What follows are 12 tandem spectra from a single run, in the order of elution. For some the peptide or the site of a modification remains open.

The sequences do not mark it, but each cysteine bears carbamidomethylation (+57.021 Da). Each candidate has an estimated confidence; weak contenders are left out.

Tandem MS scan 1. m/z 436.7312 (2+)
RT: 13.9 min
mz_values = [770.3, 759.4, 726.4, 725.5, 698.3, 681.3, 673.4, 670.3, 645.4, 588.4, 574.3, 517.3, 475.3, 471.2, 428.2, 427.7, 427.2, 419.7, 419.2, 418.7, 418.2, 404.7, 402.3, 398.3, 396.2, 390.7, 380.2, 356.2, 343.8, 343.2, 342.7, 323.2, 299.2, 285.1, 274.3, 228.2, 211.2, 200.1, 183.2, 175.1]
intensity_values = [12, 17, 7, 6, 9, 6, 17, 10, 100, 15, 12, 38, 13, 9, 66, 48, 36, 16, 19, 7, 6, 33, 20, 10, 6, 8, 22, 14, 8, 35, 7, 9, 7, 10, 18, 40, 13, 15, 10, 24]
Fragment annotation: y1 175.1 | y2 274.3 | y3 402.3 | y4 517.3 | y5 645.4 | y5++ 323.2 | y6 759.4 | y6++ 380.2 | b2 228.2 | b3 356.2 | b4 471.2 | b6 698.3 | b2-NH3 211.2 | b6-NH3 681.3 | a2 200.1 | a6 670.3 | prec-H2O++ 428.2
Leading candidate: LNQDQVR
How sure: confident, 99%
Calculated mass: 871.4512 Da
Species: Prymnesium parvum

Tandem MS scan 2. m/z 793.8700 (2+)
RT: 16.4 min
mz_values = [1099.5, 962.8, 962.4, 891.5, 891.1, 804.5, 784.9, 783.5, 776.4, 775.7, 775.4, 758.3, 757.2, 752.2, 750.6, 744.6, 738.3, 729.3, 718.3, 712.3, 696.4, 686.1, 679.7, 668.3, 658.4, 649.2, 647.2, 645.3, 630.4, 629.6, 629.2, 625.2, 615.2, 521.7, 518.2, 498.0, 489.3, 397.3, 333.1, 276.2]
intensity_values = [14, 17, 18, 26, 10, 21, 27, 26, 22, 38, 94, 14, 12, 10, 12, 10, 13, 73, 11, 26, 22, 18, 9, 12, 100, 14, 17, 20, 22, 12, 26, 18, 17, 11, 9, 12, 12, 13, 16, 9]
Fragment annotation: y10 804.5 | y11 891.5 | y12 962.4 | y13 1099.5 | y16++ 686.1 | y17++ 750.6 | b6 625.2 | b7 696.4 | b8 783.5 | y6-NH3 489.3 | a3 276.2 | a7 668.3 | prec-H2O++ 784.9
Leading candidate: SESLAHASPSGGSASGGK
How sure: probable, 90%
Calculated mass: 1585.7332 Da
Species: Prymnesium parvum

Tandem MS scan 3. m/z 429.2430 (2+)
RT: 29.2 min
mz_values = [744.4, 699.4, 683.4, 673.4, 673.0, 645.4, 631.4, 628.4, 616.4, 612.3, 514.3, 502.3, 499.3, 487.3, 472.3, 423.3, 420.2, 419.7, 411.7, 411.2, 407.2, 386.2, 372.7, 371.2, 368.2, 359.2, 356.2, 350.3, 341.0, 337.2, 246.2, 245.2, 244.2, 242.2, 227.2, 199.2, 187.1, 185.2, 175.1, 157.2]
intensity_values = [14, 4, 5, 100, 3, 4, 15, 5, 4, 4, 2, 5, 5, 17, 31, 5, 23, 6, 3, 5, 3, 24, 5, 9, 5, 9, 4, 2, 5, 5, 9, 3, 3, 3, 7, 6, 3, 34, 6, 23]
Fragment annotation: y1 175.1 | y2 246.2 | y3 359.2 | y4 487.3 | y4++ 244.2 | y5 616.4 | y6 673.4 | y6++ 337.2 | y7 744.4 | b2 185.2 | b3 242.2 | b4 371.2 | b5 499.3 | b6 612.3 | b7 683.4 | a2 or y1-H2O 157.2 | prec-H2O++ 420.2
Leading candidate: LAGEQLAR
How sure: confident, 99%
Calculated mass: 856.4767 Da
Species: Prymnesium parvum

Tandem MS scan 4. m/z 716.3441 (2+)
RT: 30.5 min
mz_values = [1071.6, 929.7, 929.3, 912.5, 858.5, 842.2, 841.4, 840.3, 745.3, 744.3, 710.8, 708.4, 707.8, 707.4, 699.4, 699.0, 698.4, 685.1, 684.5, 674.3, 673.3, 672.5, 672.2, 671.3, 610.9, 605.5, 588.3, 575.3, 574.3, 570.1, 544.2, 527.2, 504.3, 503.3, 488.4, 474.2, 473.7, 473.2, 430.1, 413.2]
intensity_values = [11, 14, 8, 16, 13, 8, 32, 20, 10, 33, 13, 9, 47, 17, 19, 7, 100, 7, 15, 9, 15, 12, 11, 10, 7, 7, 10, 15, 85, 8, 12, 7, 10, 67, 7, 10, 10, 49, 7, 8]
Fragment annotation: y5 503.3 | y6 574.3 | y7 673.3 | y8 744.3 | y12 1071.6 | b9 858.5 | y12-H2O++ 527.2 | b7-NH3 671.3 | b9-H2O 840.3 | b9-NH3 841.4 | b10-NH3 912.5 | prec-H2O++ 707.8 | y6 iso1 575.3 | y8 iso1 745.3
Leading candidate: M(+15.99)VNGNGVAVAPDGSK
How sure: probable, 90%
Calculated mass: 1430.6824 Da
Species: Prymnesium parvum

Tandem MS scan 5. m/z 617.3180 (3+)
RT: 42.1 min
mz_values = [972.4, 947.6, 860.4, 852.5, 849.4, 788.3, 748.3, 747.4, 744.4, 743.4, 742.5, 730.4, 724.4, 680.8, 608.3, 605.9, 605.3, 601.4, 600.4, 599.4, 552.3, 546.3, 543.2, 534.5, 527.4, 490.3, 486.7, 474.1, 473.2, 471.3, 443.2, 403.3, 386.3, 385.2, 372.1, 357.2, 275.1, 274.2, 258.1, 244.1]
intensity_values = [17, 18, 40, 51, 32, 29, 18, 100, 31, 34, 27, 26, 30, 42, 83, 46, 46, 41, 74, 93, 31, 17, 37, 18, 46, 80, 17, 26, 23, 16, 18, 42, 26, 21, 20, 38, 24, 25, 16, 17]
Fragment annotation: y3 403.3 | y4 490.3 | y6 747.4 | y7 860.4 | y8 947.6 | y8++ 474.1 | b2 244.1 | b5 527.4 | b11++ 552.3 | b13++ 680.8 | b14++ 724.4 | b15++ 788.3 | b16++ 852.5 | y2-NH3 258.1 | y3-H2O 385.2 | y4-NH3 473.2 | y6-NH3 730.4 | b9-H2O++ 443.2 | b10-H2O++ 486.7 | y3-NH3 or a4 386.3 | y6 iso1 748.3
Leading candidate: KDVALSSTTSLEQSQQK
How sure: confident, 99%
Calculated mass: 1848.9429 Da
Species: Prymnesium parvum

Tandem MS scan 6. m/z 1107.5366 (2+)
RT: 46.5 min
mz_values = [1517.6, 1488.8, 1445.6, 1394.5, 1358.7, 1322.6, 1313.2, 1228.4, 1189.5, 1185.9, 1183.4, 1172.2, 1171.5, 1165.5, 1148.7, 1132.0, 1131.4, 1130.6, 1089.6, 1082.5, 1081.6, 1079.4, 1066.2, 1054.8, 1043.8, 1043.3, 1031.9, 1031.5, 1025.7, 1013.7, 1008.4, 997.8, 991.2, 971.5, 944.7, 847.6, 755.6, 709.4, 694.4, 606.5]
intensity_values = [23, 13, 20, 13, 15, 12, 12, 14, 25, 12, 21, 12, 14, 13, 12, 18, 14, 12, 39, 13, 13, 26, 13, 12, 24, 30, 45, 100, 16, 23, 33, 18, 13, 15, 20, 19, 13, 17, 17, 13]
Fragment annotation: y9 847.6 | y11 1031.5 | y13 1189.5 | y15 1445.6 | y21++ 1043.3 | b9 1025.7 | b11 1183.4 | y13-H2O 1171.5 | b9-NH3 1008.4 | b11-H2O 1165.5
Leading candidate: QLAEQAQQQSAPSSGTAADVAR
How sure: possible, 60%
Runners-up: anything else [possible, 40%]

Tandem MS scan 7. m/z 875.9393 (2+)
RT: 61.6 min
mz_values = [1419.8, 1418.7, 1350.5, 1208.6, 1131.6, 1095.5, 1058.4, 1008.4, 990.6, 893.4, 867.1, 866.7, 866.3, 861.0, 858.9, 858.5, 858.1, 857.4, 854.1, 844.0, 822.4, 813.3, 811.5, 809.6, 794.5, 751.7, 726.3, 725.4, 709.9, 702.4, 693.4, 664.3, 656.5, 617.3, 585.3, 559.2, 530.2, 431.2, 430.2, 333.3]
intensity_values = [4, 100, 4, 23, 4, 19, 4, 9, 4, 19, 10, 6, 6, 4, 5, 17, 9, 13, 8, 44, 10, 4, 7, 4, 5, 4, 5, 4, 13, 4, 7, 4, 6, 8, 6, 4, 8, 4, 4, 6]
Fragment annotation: y4 530.2 | y5 693.4 | y6 822.4 | y7 893.4 | y8 1008.4 | y9 1095.5 | y10 1208.6 | y12 1418.7 | y12++ 709.9 | b3 333.3 | b4 430.2 | b6 656.5 | b8 858.5 | b10 1058.4 | y8-H2O 990.6 | b7-H2O 725.4 | b7-NH3 726.3 | prec-H2O++ 867.1 | y12 iso1 1419.8
Leading candidate: M(+15.99)GKPILSDAEYNQLR
How sure: confident, 99%
Calculated mass: 1749.8720 Da

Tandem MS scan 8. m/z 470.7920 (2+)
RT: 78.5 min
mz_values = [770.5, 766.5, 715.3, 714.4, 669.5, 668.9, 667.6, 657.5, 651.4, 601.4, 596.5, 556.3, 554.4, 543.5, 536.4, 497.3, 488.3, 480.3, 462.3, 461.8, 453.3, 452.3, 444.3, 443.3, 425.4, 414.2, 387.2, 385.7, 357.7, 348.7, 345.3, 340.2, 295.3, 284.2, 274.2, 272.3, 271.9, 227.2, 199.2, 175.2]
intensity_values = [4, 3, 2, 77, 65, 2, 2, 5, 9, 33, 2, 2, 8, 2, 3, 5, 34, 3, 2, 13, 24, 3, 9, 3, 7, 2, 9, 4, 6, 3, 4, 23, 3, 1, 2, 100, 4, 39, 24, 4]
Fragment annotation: y1 175.2 | y2 272.3 | y3 387.2 | y4 488.3 | y5 601.4 | y6 714.4 | y6++ 357.7 | b2 227.2 | b3 340.2 | b4 453.3 | b5 554.4 | b6 669.5 | b7 766.5 | b5-H2O 536.4 | b6-H2O 651.4 | a2 199.2 | a4 425.4 | prec-H2O++ 461.8 | y6 iso1 715.3
Leading candidate: LLLLTDPR
How sure: confident, 99%
Calculated mass: 939.5753 Da
Species: Prymnesium parvum

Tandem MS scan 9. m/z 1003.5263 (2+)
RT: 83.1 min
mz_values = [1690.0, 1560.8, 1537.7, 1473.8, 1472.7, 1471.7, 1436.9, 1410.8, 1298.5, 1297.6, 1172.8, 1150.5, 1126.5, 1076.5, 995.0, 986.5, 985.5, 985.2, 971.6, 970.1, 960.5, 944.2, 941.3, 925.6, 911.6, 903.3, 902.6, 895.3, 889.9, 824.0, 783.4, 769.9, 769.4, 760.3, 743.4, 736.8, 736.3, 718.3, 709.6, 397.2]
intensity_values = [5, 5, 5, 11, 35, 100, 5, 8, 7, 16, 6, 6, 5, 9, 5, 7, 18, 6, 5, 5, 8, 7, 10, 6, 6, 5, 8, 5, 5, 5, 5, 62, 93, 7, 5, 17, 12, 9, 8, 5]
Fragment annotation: y7 783.4 | y11 1297.6 | y12 1410.8 | y16++ 911.6 | b4 397.2 | b7 709.6 | b14 1560.8 | b15 1690.0 | y16-H2O++ 902.6 | b10-H2O 1076.5 | y11 iso1 1298.5
Leading candidate: ALVLQALQEQEEAHEVAK
How sure: probable, 90%
Calculated mass: 2005.0480 Da
Species: Prymnesium parvum

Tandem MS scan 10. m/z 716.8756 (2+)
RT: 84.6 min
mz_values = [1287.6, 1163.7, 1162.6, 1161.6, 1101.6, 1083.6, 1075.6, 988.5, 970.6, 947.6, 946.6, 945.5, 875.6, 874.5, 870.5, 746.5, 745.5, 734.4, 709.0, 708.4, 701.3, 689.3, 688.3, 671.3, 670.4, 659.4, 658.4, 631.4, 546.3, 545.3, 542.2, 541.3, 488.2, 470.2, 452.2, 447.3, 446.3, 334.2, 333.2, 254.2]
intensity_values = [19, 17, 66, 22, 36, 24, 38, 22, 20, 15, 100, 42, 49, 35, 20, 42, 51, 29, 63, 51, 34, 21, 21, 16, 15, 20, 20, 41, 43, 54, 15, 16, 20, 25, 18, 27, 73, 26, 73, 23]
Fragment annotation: y3 333.2 | y4 446.3 | y5 545.3 | y6 658.4 | y7 745.5 | y8 874.5 | y9 945.5 | y11 1161.6 | b5 488.2 | b7 688.3 | b3-H2O 254.2 | b5-H2O 470.2 | b6-H2O 541.3 | b7-H2O 670.4 | b9-H2O 870.5 | y4 iso1 447.3
Leading candidate: ATVSEAESIVLGEK
How sure: confident, 99%
Calculated mass: 1431.7457 Da
Species: Prymnesium parvum

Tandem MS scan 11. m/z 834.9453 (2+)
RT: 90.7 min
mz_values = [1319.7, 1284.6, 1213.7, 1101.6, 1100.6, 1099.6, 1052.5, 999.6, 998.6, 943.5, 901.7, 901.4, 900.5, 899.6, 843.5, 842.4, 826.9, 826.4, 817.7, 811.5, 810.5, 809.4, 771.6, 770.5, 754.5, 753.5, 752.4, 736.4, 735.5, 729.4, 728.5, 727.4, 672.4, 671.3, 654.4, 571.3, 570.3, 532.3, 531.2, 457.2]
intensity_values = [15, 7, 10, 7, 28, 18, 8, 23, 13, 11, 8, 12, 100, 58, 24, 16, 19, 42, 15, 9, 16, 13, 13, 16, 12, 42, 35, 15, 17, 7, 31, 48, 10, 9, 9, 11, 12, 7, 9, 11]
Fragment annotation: y4 531.2 | y6 727.4 | y7 842.4 | y8 899.6 | y9 998.6 | y10 1099.6 | b5 457.2 | b6 570.3 | b7 671.3 | b8 770.5 | b7-NH3 654.4 | b8-H2O 752.4 | b8-NH3 753.5 | b9-H2O 809.4 | b9-NH3 810.5 | prec-H2O++ 826.4 | b8-NH3 iso1 754.5 | b9-NH3 iso1 811.5
Leading candidate: SNLAALTVGDPVNLER
How sure: probable, 90%
Calculated mass: 1667.8842 Da
Species: Prymnesium parvum

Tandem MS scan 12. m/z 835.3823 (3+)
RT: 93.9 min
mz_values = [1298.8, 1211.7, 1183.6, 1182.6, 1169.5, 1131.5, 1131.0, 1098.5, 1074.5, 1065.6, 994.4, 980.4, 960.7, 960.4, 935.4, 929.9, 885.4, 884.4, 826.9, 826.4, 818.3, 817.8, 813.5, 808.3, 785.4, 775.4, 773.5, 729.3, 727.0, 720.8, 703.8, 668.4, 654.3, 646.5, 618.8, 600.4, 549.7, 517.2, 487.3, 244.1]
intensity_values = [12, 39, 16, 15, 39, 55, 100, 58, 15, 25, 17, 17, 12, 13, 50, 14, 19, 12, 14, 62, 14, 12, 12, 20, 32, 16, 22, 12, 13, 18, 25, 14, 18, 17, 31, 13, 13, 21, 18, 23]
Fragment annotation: y2 244.1 | y4 517.2 | y6 775.4 | y7 935.4 | y8 1098.5 | y8++ 549.7 | y9 1169.5 | b8 808.3 | b12++ 618.8 | b13++ 668.4 | b14++ 703.8 | b15++ 785.4 | b17++ 929.9 | b18++ 994.4 | b19++ 1074.5 | b20++ 1131.0 | b19-H2O++ 1065.6
Leading candidate: VAGDHLQSIDEAVAYCEECLPK
How sure: probable, 90%
Calculated mass: 2503.1359 Da
Species: Prymnesium parvum

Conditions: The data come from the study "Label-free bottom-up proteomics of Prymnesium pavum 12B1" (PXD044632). The sample material stems from Prymnesium parvum. Digest: trypsin. MS2 spectra: CID, acquired on Orbitrap Fusion. Low-resolution MS/MS; allow 0.5 m/z on fragment masses.